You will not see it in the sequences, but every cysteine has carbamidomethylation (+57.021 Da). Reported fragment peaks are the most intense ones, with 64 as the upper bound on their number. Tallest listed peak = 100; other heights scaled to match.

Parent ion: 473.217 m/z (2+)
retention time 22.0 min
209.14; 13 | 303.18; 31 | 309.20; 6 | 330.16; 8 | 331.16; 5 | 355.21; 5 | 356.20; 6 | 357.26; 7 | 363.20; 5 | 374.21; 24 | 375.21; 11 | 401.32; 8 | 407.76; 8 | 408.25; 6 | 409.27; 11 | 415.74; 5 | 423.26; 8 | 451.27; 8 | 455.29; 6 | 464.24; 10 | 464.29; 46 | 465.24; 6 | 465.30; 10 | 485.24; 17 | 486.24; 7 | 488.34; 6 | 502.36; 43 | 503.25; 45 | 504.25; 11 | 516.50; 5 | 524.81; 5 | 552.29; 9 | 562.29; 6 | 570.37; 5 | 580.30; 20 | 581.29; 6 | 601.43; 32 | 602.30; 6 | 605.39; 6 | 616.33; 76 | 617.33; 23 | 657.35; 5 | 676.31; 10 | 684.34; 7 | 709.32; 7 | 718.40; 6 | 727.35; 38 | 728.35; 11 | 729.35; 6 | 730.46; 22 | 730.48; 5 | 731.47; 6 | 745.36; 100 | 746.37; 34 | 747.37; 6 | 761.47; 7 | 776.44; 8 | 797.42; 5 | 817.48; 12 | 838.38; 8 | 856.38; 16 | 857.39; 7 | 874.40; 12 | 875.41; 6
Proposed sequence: AEELEAHF
Probability correct: 99%
Competing matches: none
PTMs: none; Formula: C42H60N10O15; Bonds covered: 6 of 7; Precursor neutral mass: 944.419 Da; Specificity: one end was not made by the enzyme
Fragment ions: 303.18 y2; 374.21 y3; 503.25 y4; 616.33 y5; 745.36 y6; 874.40 y7; 330.16 b3; 356.20 y3-H2O; 485.24 y4-H2O; 856.38 y7-H2O; 464.29 parent-H2O++; 486.24 y4-H2O iso1; 504.25 y4 iso1; 617.33 y5 iso1; 746.37 y6 iso1; 857.39 y7-H2O iso1; 875.41 y7 iso1

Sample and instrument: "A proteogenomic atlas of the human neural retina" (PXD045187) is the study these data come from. Species of origin: Homo sapiens. Recorded for this sample: material: neural retina; clinical group: healthy (no visual impairment). The proteins had been digested by chymotrypsin. Acquisition was done on timsTOF Pro 2. MS2 resolution: low (0.5 m/z tolerance).